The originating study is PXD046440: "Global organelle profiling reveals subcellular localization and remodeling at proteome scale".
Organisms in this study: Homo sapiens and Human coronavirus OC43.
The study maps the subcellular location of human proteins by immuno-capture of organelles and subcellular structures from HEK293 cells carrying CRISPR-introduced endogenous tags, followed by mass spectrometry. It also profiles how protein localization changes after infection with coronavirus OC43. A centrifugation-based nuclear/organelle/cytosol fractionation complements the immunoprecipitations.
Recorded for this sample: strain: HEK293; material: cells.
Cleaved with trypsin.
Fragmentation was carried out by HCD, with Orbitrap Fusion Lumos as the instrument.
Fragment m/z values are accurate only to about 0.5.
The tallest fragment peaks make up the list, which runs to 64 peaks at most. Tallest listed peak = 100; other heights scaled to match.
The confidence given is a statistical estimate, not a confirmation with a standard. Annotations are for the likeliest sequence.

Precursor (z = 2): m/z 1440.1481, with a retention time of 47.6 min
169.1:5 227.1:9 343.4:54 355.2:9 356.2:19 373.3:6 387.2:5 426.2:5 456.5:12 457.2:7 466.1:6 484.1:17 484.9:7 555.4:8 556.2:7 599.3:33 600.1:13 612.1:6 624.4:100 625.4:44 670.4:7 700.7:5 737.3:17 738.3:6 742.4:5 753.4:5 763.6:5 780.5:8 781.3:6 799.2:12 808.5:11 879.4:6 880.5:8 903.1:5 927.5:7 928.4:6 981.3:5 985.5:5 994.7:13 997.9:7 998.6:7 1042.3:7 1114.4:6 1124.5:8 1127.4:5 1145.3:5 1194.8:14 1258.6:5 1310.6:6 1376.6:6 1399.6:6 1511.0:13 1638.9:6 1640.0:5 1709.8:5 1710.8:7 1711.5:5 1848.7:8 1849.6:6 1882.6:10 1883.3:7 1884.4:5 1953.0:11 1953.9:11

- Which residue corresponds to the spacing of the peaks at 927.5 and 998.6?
  The gap amounts to 71.1; the matching residue is alanine (A) at residue mass 71.0.

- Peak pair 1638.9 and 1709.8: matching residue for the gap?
  Subtraction gives 70.9, which matches the residue mass of alanine (A) (71.0).

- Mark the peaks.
  * 343.4 = y3 +PVK
* 456.5 = y4 +L
* 624.4 = y6 +PA
* 737.3 = y7 +L
* 808.5 = y8 +A
* 994.7 = y10 +DA
* 1194.8 = y12 +AE
* 1638.9 = y16
* 1709.8 = y17 +A
* 1953.0 = y20 +AGD
* 355.2 = b4
* 484.1 = b5 +E
* 927.5 = b9
* 998.6 = b10 +A
* 466.1 = b5-H2O
* 780.5 = b8-H2O
* 981.3 = b10-NH3
* 625.4 = y6 13C
* 738.3 = y7 13C
* 1640.0 = y16 13C
* 1953.9 = y20 13C

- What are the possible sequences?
  GAPEEQDAEAGDAEAEDAEDAALPALPVK
Estimated confidence: 99%

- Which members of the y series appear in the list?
  y3, y4, y6, y7, y8, y10, y12, y16, y17 and y20.